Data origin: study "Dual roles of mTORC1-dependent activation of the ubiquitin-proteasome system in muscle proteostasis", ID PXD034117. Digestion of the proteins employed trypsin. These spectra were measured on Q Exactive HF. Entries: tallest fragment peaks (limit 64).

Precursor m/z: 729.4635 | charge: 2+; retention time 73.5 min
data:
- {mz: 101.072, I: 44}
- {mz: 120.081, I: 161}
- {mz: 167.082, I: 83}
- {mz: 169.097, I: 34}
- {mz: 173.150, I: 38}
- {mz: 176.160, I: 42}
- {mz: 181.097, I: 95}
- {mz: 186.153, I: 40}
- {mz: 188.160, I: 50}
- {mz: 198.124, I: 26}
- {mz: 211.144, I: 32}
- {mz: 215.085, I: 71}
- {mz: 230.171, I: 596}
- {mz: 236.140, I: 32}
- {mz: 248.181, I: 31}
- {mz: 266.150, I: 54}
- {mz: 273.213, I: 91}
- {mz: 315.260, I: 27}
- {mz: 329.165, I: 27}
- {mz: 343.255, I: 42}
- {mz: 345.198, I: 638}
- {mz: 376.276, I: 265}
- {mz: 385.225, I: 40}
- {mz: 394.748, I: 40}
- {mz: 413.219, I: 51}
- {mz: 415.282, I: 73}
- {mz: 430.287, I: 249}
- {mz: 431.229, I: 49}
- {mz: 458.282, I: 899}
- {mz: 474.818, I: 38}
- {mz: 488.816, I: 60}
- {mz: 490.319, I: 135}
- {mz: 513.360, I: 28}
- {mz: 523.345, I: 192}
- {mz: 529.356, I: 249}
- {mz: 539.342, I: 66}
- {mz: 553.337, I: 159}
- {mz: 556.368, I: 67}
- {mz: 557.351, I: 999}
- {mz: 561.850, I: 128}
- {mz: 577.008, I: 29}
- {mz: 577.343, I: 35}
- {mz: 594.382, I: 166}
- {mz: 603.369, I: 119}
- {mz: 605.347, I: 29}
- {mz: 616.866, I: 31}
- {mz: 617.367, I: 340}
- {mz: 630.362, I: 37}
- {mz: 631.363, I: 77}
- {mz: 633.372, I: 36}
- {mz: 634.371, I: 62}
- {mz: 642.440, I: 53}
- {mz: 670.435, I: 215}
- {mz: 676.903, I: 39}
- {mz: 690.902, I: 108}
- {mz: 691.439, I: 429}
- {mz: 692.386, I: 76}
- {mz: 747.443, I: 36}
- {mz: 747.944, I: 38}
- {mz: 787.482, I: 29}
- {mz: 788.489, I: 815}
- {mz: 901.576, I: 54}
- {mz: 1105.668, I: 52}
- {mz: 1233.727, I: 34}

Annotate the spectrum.
y1 = 376.276, y2 = 523.345, y3 = 594.382, y4 = 691.439, y5 = 788.489, y5^2 = 394.748, y6 = 901.576, b1 = 345.198, b2 = 458.282, b3 = 557.351, b4 = 670.435, b3-H2O = 539.342, a2 = 430.287, a3 = 529.356, a4 = 642.440, int(PA) = 169.097, int(IP) = 211.144, int(PPA) = 266.150, int(PPAF) = 413.219, imm(F) = 120.081, cleaved tag = 230.171

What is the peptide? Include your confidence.
(tmt)-DLVIPPAFK(tmt) [99%]

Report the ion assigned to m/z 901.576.
That peak, m/z 901.576, is y6: the last 6 residues (IPPAFK), charge 1+.

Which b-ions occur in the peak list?
b1, b2, b3 and b4.